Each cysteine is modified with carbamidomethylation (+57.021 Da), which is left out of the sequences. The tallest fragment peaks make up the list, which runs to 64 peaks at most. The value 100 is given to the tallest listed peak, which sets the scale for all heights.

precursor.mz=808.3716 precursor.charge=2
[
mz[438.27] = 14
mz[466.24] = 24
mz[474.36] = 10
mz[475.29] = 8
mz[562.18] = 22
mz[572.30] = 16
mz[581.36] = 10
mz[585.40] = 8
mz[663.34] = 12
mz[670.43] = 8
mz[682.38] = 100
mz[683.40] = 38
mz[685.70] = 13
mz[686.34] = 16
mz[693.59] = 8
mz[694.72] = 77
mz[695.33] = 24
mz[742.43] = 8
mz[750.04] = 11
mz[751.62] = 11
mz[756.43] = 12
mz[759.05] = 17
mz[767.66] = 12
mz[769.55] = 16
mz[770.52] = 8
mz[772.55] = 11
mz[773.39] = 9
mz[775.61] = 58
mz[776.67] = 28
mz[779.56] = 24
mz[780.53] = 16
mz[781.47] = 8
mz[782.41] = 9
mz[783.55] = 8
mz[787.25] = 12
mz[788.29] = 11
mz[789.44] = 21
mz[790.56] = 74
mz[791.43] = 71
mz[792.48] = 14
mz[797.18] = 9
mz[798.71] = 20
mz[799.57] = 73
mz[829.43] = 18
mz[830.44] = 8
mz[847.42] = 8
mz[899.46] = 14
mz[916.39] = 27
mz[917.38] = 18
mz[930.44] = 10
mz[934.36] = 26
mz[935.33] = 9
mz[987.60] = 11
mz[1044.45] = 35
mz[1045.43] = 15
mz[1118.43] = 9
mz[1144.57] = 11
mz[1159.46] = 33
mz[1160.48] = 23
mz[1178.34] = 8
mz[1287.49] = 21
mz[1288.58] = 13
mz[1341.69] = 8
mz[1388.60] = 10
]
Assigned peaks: y3 +YQK = 438.27, y4 +F = 585.40, y5 +P = 682.38, y6 +M(ox) = 829.43, y7 +T = 930.44, y9 +GG = 1044.45, y10 +D = 1159.46, y11 +Q = 1287.49, y12 +T = 1388.60, y12(2+) = 694.72, b5 = 572.30, b7 +GG = 686.34, b8 +T = 787.25, b9 +M(ox) = 934.36, b11 +PF = 1178.34, b12 +Y = 1341.69, b9-H2O = 916.39, precursor-H2O(2+) = 799.57, y5 M+1 = 683.40, y6 M+1 = 830.44, b9 M+1 = 935.33, y9 M+1 = 1045.43, y11 M+1 = 1288.58
What it could be:
  NLTQDGGTM(ox)PFYQK (99%)
Molecular formula: C70H106N18O24S
Intensity explained: 45%
Backbone bonds with an ion: 10 of 13
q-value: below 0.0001
Observed mass: 1614.729 Da

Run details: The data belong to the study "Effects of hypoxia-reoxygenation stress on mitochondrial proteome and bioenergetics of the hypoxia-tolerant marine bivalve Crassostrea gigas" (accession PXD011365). Organism(s): Magallana gigas. Experimental condition: material: gill mitochondria; extract: phosphoprotein-enriched mitochondrial proteins. The peptides come from proteins digested with trypsin. Fragments were measured at unit resolution, so match them within 0.5 m/z.